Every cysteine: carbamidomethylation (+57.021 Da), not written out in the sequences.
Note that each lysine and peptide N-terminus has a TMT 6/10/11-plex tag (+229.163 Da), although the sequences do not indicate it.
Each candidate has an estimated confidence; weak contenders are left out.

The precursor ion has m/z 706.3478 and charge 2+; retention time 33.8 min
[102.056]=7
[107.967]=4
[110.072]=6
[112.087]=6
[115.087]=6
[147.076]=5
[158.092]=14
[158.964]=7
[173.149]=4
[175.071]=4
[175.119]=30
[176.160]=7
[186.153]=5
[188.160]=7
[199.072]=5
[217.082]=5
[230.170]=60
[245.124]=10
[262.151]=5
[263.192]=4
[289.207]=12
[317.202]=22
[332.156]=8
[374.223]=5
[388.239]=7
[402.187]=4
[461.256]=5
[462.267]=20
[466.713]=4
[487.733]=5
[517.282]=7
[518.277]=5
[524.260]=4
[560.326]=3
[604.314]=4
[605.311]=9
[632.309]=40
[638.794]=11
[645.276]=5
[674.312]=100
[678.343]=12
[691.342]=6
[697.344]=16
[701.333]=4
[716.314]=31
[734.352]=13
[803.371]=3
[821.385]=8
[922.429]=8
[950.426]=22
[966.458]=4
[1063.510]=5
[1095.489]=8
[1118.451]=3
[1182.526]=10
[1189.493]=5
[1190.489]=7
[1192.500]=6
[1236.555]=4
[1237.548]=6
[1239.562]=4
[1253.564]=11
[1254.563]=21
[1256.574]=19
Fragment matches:
y1 175.119
y2 262.151
y4 462.267
y6 678.343
y11 1095.489
b1 317.202
b2 374.223
b3 461.256
b4 518.277
b5 605.311
b6 734.352
b7 821.385
b8 950.426
b9 1063.510
y1-NH3 158.092
y2-NH3 245.124
y3-NH3 332.156
b7-H2O 803.371
a1 289.207
a8 922.429
precursor-H2O++ 697.344
Imm-E 102.056
Imm-R-NH3 112.087
whole tag 230.170
Hits:
1) SGSGSESELSSR	99%
Modified residues: only the fixed ones
Formula: C52[13C]4H95N16[15N]O25
Error: +1.5 ppm
Bonds covered: 11 of 11
From protein: Segment polarity protein dishevelled homolog DVL-2 (Dvl2, Q60838)
Protein positions: 616-627
Species: Mus musculus
Neutral mass: 1410.681 Da
Order not fixed by the main ion series: none

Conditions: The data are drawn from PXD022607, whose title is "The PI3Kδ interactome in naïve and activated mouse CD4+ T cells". Material from Mus musculus was analysed. Sample details: material: CD4+ T cell blasts; extract: streptavidin affinity purification; mixed: p110δ-AviTag vs control pull-down, unstimulated vs TCR-stimulated. Proteolysis: trypsin. The mass spectrometer used was Q Exactive Plus, with HCD as the fragmentation method.